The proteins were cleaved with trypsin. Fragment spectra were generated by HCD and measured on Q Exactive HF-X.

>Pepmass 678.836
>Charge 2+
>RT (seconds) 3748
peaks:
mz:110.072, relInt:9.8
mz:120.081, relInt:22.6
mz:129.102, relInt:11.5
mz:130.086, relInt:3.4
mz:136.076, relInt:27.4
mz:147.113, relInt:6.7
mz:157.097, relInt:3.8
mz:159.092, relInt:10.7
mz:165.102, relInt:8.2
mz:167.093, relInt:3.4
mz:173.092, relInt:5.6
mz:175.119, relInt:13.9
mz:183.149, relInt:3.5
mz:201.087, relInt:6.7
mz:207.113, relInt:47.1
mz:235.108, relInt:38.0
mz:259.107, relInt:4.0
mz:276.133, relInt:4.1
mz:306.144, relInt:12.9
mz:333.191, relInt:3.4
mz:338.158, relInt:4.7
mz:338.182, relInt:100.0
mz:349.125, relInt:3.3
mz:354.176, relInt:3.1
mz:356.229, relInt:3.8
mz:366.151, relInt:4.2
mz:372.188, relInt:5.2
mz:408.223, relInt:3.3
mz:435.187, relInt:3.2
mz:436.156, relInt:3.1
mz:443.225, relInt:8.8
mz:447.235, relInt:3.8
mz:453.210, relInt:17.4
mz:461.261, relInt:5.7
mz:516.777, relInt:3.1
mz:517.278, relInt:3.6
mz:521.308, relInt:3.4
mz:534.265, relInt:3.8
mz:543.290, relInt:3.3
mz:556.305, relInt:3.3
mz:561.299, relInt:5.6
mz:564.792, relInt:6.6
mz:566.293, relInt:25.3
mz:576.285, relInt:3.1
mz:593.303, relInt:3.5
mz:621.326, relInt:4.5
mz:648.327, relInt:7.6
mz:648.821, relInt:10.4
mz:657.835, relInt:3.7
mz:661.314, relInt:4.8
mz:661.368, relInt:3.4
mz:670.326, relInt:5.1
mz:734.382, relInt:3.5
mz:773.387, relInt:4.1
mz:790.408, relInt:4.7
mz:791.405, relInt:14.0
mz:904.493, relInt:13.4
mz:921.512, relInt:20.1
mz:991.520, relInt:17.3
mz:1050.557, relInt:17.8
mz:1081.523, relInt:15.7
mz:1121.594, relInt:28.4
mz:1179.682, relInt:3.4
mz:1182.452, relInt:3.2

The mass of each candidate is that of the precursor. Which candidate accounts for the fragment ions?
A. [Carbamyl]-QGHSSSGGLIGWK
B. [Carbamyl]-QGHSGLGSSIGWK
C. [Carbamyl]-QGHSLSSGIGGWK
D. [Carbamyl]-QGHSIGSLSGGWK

Answer: D

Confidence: high
Fragment matches:
- y10, 991.520
- y8, 791.405
- y9, 904.493
- y1-H2O, 129.102
- Imm-W, 159.092
- Imm-H, 110.072
- y1, 147.113
- y11^2, 564.792
- prec-NH3^2, 670.326
- a3, 338.158
- b3, 366.151
- y8-H2O, 773.387
- y4, 447.235
- y5, 534.265
- y7, 734.382
- y12^2, 593.303
- y2, 333.191
- y1-NH3, 130.086
- b3-NH3, 349.125
- b4-NH3, 436.156